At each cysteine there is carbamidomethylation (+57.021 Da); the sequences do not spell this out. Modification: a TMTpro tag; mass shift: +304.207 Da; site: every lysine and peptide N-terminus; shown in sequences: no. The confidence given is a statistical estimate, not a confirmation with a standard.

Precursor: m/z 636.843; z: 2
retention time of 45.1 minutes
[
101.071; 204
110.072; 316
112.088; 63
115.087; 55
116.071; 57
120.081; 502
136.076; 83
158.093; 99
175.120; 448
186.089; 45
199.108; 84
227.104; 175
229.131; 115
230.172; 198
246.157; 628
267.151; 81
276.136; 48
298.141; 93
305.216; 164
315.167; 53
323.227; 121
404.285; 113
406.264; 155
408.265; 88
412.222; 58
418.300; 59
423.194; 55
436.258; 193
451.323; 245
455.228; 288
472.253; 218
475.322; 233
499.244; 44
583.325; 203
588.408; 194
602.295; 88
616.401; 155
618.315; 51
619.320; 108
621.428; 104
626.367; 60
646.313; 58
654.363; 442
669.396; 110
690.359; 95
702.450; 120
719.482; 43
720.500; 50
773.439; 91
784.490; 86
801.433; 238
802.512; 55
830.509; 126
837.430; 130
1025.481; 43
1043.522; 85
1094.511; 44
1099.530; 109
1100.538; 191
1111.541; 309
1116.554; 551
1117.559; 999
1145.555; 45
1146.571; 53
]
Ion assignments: 112.09 imm(R-NH3), 120.08 imm(F), 158.09 y(1)-NH3, 175.12 y(1), 229.13 y(2)-NH3, 246.16 y(2), 298.14 int. PEA, 305.22 intact tag, 408.27 a(1), 436.26 b(1), 455.23 y(4)-NH3, 472.25 y(4), 583.33 b(2), 602.30 y(5)-NH3, 619.32 y(5), 626.37 a(3), 654.36 b(3), 690.36 y(6), 773.44 a(4), 801.43 b(4), 837.43 y(7)
Candidate: MFAFPEAR - almost certain
Modified residues: only the fixed ones
Chemical formula: C53[13C]7H90N12[15N]2O14S
Calculated mass: 1271.6657 Da
Intensity explained: 42%
Taxon: Mus musculus
Residues the ladder does not order: P5-E6
Probable second peptide in the scan: VALNQIGQISMK/3 at m/z 637.39, with 451.32 y(1), 475.32 b(2), 588.41 b(3), 669.40 y(3), 702.45 b(4), 830.51 b(5)

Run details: This sample is of Mus musculus origin. Chronic restraint stress was used to model depression in mice, and proteins of the medial prefrontal cortex were compared between stressed and control mice by TMT-labelled quantitative proteomics. Differential proteins were analysed for functional enrichment, pointing to synaptic function, autophagy and Wnt2b/beta-catenin signalling. Conditions of this sample: material: medial prefrontal cortex. Proteolysis: trypsin. These spectra were measured on Orbitrap Fusion Lumos.